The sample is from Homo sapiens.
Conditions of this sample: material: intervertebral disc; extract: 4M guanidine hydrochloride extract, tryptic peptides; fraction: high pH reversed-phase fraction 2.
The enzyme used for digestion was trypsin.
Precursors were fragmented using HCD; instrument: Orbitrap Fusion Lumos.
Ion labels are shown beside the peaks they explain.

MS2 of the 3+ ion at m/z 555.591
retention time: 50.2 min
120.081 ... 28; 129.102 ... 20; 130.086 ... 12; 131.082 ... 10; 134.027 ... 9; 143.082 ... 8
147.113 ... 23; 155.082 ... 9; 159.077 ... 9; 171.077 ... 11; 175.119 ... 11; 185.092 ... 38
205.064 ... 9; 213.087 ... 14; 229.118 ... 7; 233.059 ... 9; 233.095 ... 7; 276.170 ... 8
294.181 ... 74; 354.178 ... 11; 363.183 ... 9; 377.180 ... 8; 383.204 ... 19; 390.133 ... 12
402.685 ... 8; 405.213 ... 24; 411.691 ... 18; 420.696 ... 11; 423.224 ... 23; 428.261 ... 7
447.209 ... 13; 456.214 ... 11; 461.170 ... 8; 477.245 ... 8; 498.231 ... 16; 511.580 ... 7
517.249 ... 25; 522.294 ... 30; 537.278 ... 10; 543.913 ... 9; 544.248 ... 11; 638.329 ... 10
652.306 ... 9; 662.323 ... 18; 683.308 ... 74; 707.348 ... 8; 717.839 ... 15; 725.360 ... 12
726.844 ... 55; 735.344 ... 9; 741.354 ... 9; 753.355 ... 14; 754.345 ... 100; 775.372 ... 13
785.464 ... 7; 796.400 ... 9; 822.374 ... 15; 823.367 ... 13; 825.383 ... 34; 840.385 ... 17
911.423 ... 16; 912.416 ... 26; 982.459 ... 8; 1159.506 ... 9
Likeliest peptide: none found